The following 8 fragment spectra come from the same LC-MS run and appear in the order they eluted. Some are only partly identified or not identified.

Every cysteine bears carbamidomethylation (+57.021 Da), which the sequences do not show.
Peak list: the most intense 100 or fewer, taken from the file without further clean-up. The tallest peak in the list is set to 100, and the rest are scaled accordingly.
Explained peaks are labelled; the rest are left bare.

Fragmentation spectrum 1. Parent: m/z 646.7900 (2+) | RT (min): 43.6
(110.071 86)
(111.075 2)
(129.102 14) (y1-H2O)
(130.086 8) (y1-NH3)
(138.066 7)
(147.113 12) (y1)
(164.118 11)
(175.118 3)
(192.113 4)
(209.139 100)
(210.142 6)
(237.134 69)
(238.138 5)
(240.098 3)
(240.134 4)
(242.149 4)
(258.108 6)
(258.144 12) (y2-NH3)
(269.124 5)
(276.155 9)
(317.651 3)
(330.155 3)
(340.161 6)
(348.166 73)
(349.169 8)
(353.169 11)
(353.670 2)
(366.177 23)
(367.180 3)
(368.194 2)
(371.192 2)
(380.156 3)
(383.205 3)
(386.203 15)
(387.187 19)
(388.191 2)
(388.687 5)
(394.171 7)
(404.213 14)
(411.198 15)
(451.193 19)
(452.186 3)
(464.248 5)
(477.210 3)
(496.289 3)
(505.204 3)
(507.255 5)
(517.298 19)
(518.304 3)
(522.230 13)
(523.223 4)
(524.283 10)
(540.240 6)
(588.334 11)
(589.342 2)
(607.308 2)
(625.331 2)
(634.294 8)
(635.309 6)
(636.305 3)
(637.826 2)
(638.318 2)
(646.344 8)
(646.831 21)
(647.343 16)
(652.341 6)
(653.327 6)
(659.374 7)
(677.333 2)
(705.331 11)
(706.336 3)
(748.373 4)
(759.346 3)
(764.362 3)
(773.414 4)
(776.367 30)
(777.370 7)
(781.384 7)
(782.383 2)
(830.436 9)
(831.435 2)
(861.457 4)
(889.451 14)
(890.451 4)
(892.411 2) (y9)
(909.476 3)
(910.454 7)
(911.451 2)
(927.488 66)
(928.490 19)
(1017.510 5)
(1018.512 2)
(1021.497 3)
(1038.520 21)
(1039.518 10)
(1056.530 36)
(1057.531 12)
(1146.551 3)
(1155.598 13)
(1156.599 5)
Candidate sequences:
1) AQNSSGMMGGPQK - 0.60

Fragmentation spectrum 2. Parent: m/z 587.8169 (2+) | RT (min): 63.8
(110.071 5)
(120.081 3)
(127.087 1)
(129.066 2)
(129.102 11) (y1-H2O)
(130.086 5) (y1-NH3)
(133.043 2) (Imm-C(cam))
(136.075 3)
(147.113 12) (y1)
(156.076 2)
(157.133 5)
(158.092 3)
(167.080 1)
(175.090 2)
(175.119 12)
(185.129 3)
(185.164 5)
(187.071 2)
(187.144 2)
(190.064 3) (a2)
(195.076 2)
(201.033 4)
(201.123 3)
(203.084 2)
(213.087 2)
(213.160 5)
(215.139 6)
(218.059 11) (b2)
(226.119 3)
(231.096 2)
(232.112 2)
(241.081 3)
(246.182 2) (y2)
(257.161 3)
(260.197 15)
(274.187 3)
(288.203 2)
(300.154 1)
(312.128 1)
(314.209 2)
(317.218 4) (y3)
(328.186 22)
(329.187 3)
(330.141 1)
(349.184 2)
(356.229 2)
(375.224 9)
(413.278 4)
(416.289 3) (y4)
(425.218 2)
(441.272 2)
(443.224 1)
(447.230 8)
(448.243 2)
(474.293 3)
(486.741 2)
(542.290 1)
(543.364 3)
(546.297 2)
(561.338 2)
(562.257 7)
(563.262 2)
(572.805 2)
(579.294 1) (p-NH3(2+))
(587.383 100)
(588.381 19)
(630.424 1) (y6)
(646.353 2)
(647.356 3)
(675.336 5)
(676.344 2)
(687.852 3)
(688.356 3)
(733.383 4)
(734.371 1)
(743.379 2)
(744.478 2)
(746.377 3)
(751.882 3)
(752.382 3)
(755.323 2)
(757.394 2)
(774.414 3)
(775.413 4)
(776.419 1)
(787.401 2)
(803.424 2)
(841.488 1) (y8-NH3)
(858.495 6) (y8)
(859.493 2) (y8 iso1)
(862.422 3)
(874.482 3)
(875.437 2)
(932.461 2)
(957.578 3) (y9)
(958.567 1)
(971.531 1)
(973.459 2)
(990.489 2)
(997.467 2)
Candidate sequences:
1) GCVNNTIVAVK - 0.99
Protein's organism: Mus musculus
Further peaks fit a co-eluting peptide: ALQEGDLVSSR/2 at m/z 587.81, with y1 175.119, b2 185.129, y3 349.184, y5 561.338, y7 733.383, y8 862.422, y9 990.489

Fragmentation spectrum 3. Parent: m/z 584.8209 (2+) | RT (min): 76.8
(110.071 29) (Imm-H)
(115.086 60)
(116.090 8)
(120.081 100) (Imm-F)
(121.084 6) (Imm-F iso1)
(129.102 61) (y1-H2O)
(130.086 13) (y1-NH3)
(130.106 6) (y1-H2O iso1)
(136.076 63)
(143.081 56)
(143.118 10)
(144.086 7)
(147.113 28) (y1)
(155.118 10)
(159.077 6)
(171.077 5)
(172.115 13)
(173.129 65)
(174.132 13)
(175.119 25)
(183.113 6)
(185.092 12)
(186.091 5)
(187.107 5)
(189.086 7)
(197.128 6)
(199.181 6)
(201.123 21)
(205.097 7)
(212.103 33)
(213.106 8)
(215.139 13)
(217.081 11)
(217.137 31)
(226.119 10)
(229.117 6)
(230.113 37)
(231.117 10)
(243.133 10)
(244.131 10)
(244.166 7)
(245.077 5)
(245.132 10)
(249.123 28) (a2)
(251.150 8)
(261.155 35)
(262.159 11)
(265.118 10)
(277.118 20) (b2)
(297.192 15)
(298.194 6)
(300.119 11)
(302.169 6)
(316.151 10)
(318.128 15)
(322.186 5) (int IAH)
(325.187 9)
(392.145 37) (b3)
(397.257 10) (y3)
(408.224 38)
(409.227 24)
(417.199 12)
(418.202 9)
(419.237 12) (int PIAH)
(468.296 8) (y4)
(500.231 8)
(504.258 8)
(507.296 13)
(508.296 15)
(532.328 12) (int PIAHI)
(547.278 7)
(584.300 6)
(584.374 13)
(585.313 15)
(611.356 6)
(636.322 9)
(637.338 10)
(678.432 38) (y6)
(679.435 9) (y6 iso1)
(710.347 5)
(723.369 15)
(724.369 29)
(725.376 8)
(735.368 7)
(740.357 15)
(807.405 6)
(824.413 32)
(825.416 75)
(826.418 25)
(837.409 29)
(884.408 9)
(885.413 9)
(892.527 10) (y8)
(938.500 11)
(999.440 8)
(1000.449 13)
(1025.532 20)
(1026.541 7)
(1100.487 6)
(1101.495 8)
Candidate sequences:
1) FEDVPIAHIK - 0.99
Protein's organism: Mus musculus
Further peaks fit a co-eluting peptide: AASITSEVFNK/2 at m/z 583.81, with b2 143.081, b3 230.113, y2 261.155, y3 408.224, y4 507.296, y6 723.369, y7 824.413

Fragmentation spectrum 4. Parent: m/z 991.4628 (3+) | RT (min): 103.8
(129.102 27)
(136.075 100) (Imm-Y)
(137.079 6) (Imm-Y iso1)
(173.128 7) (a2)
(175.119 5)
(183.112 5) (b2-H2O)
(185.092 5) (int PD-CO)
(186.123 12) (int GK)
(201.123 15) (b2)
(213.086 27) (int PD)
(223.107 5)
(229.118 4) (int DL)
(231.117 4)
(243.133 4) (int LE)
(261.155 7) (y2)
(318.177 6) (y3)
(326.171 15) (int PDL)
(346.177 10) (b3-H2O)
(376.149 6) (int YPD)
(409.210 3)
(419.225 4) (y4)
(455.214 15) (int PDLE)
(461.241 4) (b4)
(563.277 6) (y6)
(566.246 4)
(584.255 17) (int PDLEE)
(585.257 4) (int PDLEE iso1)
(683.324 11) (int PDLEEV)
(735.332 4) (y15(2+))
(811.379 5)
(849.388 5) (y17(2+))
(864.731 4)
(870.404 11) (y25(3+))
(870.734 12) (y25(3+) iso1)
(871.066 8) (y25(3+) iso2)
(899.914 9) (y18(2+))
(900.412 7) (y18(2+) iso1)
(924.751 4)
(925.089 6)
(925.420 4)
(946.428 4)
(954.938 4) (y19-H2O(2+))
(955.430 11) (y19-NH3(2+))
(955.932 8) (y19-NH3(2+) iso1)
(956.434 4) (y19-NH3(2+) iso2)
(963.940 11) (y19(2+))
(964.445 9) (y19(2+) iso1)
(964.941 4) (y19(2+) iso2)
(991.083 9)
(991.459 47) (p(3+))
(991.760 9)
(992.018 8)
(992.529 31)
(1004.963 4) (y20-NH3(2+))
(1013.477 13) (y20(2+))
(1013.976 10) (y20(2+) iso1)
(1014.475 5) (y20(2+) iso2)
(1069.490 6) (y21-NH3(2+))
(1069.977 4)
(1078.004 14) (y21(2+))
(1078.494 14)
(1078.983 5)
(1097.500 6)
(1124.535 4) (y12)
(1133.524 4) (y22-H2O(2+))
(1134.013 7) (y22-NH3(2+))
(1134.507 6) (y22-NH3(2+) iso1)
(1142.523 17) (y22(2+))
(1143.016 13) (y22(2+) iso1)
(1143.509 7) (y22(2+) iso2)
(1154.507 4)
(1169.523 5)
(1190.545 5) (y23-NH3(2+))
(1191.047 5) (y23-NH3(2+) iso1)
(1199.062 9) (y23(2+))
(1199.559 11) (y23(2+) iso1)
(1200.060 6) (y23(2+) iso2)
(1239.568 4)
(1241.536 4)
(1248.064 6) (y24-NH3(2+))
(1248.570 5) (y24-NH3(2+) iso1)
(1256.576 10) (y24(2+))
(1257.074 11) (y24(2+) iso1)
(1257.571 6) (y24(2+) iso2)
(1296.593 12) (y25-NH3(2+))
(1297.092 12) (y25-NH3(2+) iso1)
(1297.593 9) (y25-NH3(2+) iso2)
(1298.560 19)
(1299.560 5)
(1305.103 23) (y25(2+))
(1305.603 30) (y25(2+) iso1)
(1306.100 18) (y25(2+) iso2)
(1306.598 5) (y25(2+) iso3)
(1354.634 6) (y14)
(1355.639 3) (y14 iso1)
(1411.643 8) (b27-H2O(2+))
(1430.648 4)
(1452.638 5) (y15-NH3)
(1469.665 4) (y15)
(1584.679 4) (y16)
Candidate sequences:
1) ISYPDLEEVQTLDDTERGSGGFGSTGKN - 0.99
Protein's organism: Mus musculus

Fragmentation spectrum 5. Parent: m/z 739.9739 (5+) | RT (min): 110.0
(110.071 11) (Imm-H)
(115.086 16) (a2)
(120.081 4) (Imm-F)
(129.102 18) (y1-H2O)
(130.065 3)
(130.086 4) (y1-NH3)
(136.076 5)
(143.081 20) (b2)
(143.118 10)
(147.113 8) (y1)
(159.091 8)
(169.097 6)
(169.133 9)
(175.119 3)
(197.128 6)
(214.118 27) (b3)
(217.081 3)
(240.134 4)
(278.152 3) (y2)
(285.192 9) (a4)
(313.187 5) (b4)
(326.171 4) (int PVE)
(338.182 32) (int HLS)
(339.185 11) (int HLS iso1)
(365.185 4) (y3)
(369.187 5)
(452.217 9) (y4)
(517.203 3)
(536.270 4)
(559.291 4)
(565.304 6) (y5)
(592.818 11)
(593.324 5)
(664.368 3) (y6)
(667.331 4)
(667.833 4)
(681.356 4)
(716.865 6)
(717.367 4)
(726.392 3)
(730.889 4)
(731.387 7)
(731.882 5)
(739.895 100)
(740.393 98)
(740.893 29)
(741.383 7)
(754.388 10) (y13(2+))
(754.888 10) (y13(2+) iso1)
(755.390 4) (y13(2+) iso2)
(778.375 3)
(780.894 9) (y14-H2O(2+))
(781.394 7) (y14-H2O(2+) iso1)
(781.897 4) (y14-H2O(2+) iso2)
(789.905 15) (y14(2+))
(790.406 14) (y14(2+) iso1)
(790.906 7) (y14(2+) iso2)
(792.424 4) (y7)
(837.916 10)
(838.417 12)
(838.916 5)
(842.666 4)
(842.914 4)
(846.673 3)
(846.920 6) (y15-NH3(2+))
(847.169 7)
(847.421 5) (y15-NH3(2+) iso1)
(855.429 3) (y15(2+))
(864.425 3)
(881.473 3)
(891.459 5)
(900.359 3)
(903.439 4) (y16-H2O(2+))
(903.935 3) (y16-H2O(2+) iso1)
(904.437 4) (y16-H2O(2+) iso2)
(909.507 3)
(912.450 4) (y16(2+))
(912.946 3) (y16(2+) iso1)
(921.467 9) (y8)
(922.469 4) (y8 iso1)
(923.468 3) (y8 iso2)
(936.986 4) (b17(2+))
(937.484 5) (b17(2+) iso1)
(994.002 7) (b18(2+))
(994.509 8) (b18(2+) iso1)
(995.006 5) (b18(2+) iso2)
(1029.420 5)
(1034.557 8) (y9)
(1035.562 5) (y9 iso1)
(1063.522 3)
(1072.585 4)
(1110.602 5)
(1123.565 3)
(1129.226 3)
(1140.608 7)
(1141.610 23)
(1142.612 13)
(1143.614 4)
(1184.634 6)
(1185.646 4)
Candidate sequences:
1) AAAVPVEFKEHHLSEVQNMASEEKLEQVLSSMK - 0.99
Protein's organism: Mus musculus
Further peaks fit a co-eluting peptide: KPEDWDEEMDGEWEPPVIQNPEYK/4 at m/z 740.83, with y4 536.270, y6 778.375, y7 891.459, b8 1029.420, y10 1184.634

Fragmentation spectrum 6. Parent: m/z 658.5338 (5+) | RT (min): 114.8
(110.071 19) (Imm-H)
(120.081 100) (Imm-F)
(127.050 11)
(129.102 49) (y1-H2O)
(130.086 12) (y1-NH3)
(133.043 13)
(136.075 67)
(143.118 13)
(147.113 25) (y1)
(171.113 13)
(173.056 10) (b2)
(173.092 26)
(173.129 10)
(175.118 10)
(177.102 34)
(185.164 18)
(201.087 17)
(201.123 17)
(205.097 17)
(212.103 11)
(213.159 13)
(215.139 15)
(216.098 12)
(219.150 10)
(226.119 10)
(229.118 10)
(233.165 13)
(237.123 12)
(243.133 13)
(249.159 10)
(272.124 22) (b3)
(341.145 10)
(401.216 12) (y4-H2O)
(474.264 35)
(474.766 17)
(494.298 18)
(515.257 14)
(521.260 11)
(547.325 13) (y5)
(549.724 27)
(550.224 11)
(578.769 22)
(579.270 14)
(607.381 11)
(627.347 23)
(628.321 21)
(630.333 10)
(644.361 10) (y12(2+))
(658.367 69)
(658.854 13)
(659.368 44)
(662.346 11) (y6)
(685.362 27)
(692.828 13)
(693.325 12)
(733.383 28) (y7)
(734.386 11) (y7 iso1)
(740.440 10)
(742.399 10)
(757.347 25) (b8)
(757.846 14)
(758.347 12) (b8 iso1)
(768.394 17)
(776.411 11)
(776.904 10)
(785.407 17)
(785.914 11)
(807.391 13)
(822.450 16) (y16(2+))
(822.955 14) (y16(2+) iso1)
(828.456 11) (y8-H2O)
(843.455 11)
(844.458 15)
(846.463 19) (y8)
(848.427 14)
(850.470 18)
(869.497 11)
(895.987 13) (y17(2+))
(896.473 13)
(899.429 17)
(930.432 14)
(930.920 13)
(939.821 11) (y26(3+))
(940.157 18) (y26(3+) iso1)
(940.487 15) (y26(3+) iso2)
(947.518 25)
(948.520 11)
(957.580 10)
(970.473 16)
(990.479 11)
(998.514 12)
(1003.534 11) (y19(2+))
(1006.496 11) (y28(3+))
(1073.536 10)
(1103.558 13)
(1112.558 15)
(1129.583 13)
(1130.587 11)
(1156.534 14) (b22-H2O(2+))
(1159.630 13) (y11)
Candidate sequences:
1) GDVAEGDLIEHFSQFGAVEKAEIIADKQSGK - 0.99
Protein's organism: Mus musculus

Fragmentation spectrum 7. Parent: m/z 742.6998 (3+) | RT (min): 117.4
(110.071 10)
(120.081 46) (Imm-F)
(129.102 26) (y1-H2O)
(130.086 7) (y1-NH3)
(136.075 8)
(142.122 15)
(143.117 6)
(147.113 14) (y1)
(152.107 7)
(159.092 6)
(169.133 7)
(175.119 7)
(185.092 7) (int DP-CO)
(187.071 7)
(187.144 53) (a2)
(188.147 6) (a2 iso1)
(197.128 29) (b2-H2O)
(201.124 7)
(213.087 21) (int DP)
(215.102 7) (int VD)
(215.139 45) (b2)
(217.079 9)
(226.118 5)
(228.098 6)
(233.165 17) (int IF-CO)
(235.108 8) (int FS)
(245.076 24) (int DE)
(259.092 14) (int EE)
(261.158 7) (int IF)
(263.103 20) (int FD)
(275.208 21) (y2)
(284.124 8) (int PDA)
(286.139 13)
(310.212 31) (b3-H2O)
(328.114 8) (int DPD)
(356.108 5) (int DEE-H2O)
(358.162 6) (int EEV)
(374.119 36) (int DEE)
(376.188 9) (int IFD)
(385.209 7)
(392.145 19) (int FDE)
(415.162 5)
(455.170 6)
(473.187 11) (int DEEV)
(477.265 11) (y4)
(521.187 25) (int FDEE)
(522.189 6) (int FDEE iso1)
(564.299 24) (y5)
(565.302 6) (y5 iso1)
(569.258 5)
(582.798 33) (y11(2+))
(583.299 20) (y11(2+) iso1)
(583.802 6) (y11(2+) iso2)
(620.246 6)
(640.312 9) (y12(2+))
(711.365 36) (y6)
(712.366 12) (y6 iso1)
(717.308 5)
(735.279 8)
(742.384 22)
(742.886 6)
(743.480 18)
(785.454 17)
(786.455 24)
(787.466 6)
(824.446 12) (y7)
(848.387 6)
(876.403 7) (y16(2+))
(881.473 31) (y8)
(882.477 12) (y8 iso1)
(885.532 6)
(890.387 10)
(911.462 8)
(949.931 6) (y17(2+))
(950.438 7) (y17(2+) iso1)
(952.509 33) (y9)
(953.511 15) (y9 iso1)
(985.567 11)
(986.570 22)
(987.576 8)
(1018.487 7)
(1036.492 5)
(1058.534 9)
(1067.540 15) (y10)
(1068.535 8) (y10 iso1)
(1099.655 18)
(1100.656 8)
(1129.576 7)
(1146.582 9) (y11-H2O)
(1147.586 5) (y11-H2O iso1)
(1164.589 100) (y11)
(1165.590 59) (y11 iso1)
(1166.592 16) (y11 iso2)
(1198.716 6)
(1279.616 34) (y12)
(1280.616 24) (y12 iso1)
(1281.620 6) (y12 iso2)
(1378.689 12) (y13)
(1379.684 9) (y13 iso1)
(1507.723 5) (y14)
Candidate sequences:
1) LTIFDEEVDPDAGLFSSDKK - 0.99
Protein's organism: Mus musculus
Further peaks fit a co-eluting peptide: EGVVITVPAIISER/2 at m/z 741.93, with y1 175.119, b2 187.071, b3 286.139, b4 385.209, y7 785.454, y9 985.567

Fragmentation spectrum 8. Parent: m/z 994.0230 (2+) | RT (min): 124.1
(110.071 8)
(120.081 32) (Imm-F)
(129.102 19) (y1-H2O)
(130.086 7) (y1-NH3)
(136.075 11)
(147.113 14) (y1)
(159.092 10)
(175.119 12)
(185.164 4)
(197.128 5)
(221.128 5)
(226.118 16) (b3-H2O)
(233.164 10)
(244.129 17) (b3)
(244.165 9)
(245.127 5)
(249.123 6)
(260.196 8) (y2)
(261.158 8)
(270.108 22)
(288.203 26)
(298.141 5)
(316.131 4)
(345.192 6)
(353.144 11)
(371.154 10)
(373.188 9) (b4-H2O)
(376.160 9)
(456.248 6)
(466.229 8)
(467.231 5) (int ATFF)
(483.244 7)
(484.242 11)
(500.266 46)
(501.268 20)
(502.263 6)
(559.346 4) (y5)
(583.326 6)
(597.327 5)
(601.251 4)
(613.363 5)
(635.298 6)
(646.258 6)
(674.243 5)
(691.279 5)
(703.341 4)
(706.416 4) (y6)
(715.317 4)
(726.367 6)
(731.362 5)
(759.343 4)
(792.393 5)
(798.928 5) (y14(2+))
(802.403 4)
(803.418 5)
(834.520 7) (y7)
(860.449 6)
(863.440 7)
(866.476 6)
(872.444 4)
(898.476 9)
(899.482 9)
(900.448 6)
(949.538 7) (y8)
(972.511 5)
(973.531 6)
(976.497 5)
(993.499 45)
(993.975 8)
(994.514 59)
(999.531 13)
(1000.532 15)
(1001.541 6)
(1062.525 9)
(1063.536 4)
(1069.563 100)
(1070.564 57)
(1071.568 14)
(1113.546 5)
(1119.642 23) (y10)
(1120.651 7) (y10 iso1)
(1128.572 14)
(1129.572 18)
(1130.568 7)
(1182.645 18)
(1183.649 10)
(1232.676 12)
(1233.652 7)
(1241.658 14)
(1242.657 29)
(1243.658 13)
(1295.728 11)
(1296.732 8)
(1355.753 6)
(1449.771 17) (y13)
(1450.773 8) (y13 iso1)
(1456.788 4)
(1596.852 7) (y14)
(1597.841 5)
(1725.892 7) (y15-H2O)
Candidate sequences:
1) AATFFGCIGIDKFGEILK - 0.99
Protein's organism: Mus musculus

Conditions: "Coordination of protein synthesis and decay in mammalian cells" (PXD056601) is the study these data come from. Sampled organism(s): Mus musculus. The proteins were cleaved with trypsin. Instrument: Orbitrap Exploris 480, HCD.